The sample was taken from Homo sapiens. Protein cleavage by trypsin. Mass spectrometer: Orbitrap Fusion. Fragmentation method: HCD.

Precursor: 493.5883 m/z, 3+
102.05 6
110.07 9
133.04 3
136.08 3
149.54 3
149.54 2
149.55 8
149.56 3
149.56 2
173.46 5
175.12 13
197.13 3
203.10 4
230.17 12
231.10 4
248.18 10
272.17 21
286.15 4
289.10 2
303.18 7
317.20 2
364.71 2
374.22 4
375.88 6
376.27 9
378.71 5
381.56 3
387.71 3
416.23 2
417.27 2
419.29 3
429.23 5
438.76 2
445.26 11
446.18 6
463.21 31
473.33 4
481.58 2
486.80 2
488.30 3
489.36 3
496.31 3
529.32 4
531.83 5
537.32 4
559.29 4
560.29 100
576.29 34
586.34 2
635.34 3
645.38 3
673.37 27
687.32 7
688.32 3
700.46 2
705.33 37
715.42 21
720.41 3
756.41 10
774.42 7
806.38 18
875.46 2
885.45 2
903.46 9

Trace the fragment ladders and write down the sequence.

The precursor has m/z 493.5883 and charge 3+, which gives a neutral mass of 1477.743 Da.

In the y series, reading runs from the C-terminus and begins at water plus a proton (19.018):
y1 175.12: +156.10 = R
y2 303.18: +128.06 = Q
y3 463.21: +160.03 = C(+57.02)
y4 576.29: +113.08 = L/I
y5 705.33: +129.04 = E
y6 806.38: +101.05 = T
Beyond the last y ion, up to the whole peptide (MH+): 672.37 = a stretch that the mass alone does not identify

Starting from a proton (1.007), the b series reads from the N-terminus:
b1 317.20: +316.19 = S with the terminal +229.16
b2 374.22: +57.02 = G
b3 445.26: +71.04 = A
b4 560.29: +115.03 = D
b5 673.37: +113.08 = L/I
b6 774.42: +101.05 = T
b7 903.46: +129.04 = E

Peptide match (tmt)-SGADLTEIC(cam)QR; calc. mass 1477.740 Da. The masses do not tell L from I, so that choice is not read from the ladders.

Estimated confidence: confident, 99%
Fragment ions: 102.05 imm. E, 133.04 imm. C(cam), 175.12 y1+, 203.10 int. TE-CO, 230.17 intact tag, 231.10 int. TE, 286.15 y2-NH3+, 289.10 int. C(cam)Q, 303.18 y2+, 317.20 b1+, 374.22 b2+, 417.27 a3+, 445.26 b3+, 446.18 y3-NH3+, 463.21 y3+, 560.29 b4+, 576.29 y4+, 645.38 a5+, 673.37 b5+, 687.32 y5-H2O+, 705.33 y5+, 756.41 b6-H2O+, 774.42 b6+, 806.38 y6+, 875.46 a7+, 885.45 b7-H2O+, 903.46 b7+